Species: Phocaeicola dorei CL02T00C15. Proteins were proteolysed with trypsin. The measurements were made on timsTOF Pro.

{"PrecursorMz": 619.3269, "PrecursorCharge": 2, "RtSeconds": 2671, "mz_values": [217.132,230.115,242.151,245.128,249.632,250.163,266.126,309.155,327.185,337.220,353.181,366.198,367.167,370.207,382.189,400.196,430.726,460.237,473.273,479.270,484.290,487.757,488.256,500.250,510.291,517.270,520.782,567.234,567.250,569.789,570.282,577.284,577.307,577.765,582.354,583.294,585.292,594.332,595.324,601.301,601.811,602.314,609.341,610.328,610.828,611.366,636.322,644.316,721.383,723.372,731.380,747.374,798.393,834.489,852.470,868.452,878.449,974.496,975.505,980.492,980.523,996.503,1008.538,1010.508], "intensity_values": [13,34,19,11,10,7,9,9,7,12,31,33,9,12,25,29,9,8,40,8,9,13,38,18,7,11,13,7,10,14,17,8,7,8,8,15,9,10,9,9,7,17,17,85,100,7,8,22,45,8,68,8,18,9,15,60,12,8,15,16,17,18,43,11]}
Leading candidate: QLQFTFPAGTK (probable)
Mods: none; Formula: C58H88N14O16; Mass error: -8.9 ppm; Matched intensity: 38%; Neutral mass: 1236.639 Da
Explained peaks: 242.151 is b2 | 353.181 is b3-NH3 | 370.207 is b3 | 473.273 is y5 | 500.250 is b4-NH3 | 517.270 is b4 | 601.301 is b5-NH3 | 610.328 is precursor-H2O 2+ | 610.828 is precursor-NH3 2+ | 721.383 is y7 | 747.374 is b6-H2O | 868.452 is y8 | 996.503 is y9